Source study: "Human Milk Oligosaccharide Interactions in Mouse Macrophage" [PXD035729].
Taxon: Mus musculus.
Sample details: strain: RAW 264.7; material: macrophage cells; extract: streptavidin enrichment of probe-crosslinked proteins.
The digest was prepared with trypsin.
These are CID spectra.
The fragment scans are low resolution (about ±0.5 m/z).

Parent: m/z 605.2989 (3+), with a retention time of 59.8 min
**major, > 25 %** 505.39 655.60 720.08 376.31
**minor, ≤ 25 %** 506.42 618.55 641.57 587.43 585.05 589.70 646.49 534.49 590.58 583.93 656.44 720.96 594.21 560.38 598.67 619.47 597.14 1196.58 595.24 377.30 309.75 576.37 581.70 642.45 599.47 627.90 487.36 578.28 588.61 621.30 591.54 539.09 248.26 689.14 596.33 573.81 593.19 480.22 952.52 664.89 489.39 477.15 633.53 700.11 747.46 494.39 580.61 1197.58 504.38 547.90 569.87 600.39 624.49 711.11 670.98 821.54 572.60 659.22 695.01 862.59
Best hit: YGREDVTMDEIEK(tmt) - confident
PTMs: a TMT 6/10/11-plex tag on K13; Formula: C74[13C]4H125N18[15N]O28S; Mass error: -1.0 ppm; Matched intensity: 57%; Bonds covered: 8 of 12; Residues the ladder does not order: Y1-D5
Annotation: y3^2+ (309.75), y1 (376.31), y2-18 (487.36), y2 (505.39), y2 M+1 (506.42), b9^2+ (534.49), y7^2+ (547.90), b10^2+ (598.67), y3 (618.55), y3 M+1 (619.47), b5 (621.30), b11-18^2+ or y9-17^2+ (646.49), b11^2+ (655.60), b12^2+ (720.08), y4 (747.46), b7 (821.54), y5 (862.59), b8 (952.52), b10 (1196.58), b10 M+1 (1197.58)